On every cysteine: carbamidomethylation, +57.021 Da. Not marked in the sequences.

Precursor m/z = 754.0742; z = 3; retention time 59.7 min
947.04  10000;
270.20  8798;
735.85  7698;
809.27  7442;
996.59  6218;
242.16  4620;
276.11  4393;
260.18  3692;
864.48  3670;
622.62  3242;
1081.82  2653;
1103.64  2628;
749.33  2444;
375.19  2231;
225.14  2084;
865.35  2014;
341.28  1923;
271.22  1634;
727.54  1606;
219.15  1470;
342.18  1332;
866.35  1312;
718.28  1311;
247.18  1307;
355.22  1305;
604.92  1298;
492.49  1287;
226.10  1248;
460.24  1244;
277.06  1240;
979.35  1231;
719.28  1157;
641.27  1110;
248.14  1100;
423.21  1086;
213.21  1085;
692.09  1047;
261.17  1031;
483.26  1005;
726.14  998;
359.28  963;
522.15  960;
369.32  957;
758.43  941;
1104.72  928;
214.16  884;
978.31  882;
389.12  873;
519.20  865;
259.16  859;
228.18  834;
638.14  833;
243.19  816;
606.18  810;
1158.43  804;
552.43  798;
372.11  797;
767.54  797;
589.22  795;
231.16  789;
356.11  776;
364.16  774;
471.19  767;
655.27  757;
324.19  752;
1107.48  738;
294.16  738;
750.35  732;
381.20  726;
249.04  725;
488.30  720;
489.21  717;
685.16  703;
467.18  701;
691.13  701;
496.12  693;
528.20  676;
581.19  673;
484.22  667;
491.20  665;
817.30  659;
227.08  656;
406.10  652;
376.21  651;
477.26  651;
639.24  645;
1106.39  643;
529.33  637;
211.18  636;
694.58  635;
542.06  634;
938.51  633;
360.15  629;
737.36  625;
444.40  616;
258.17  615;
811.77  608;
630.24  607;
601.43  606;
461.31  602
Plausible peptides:
#1 VGIVFQFPEHQLFEETVLK (99%)
Modified residues: none; Formula: C108H162N24O29; Theoretical neutral mass: 2259.1940 Da; Error: +3.0 ppm; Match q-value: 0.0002; Observed mass: 2259.201 Da; Residues the ladder does not order: V1-I3, F5-Q6, P8-E9, H10-Q11, L12-F13, L18-K19
Peak assignments: 242.16 a(3) or y(2)-H2O, 260.18 y(2), 270.20 b(3), 341.28 y(3)-H2O or a(4), 359.28 y(3), 369.32 b(4), 460.24 y(4), 589.22 y(5), 622.62 y(10)^2+, 718.28 y(6), 735.85 y(12)^2+, 809.27 y(13)^2+, 978.31 y(8)

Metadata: The biological material was derived from Bacillus subtilis subsp. subtilis NCIB 3610 = ATCC 6051 = DSM 10. Sample conditions: strain: NCIB 3610; material: pellicle biofilm cells; time: 32 h. The proteins had been digested by trypsin. The spectra were recorded with HCD fragmentation. MS2 resolution: low (0.5 m/z tolerance).